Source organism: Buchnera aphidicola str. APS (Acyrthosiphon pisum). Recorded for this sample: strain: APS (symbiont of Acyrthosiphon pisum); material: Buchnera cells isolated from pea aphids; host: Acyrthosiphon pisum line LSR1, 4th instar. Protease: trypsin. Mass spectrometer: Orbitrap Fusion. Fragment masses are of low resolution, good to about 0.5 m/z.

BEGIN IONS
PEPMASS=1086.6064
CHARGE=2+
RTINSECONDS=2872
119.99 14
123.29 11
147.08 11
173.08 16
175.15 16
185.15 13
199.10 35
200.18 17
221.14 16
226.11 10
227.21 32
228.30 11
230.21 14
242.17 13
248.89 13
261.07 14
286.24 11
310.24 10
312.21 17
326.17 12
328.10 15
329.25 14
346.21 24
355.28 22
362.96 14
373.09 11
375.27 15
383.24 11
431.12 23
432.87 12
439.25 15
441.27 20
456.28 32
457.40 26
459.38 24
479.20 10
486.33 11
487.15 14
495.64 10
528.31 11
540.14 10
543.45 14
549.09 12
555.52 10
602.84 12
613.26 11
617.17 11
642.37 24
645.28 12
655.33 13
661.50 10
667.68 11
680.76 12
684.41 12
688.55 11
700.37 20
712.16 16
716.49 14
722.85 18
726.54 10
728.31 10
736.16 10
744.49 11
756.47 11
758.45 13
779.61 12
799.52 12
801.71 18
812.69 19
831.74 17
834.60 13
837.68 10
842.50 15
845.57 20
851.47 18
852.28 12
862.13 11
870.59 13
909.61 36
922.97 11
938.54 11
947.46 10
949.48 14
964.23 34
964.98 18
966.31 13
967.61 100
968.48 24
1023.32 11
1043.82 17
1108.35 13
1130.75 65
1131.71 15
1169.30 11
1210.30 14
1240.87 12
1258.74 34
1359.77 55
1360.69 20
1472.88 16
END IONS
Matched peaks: 119.99 -> F immonium, 175.15 -> y1+, 199.10 -> a2+, 227.21 -> b2+, 355.28 -> b3+, 456.28 -> y4+, 543.45 -> y5+, 642.37 -> y6+, 700.37 -> b6+, 870.59 -> y8+, 909.61 -> y16++, 967.61 -> y9+, 968.48 -> y9+ isotope, 1130.75 -> y10+, 1131.71 -> y10+ isotope, 1258.74 -> y11+, 1359.77 -> y12+, 1360.69 -> y12+ isotope, 1472.88 -> y13+
Candidate peptides:
  LIQPTFITQYPVEVSPLAR - 99%
Mods: none
Formula: C102H162N24O28
Calculated monoisotopic mass: 2171.1990 Da
Bonds covered: 12 of 18
From protein: Lysine--tRNA ligase (lysS, P57512)
Residues: 384-402